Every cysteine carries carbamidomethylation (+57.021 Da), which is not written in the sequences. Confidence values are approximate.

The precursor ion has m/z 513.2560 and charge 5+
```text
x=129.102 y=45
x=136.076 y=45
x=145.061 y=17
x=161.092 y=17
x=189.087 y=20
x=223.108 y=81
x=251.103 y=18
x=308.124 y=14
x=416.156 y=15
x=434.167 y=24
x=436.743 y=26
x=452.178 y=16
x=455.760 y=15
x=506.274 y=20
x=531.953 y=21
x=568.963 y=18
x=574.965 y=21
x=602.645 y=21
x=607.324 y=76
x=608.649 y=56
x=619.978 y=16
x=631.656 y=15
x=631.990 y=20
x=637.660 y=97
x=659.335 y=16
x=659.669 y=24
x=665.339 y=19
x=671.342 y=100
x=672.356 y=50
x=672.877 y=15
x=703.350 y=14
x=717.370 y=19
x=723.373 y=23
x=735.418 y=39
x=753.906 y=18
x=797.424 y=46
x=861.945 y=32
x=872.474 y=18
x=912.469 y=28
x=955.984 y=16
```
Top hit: GSSYGVTSTESYKETLHKTMVTR
Confidence: 0.99
Other candidates: nothing close
Share of listed intensity explained: 73% | Bonds covered: 13 of 22 | Organism: Homo sapiens | Observed mass: 2561.244 Da | Order not fixed by the main ion series: G1-S2, S3-Y4, Y12-L16, M20-R23
Labelled peaks: {"671.342": "y17^3+", "637.660": "y16^3+", "223.108": "int(SY-28)", "607.324": "y5", "608.649": "y15^3+", "797.424": "y13^2+", "136.076": "imm. Y", "735.418": "y6", "861.945": "y14^2+", "912.469": "y15^2+", "436.743": "y7^2+", "434.167": "b5-18", "723.373": "y19^3+", "574.965": "y14^3+", "531.953": "y13^3+", "506.274": "y4", "189.087": "int(TS)", "251.103": "int(SY)", "753.906": "y12^2+", "872.474": "y7", "145.061": "b2", "161.092": "int(TS-28)", "452.178": "b5", "955.984": "y16^2+", "308.124": "int(SYG)"}

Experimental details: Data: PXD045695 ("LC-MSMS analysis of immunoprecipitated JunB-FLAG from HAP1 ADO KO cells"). Organism: Homo sapiens. The protein sample was treated with trypsin for digestion. Acquired on Orbitrap Eclipse with HCD.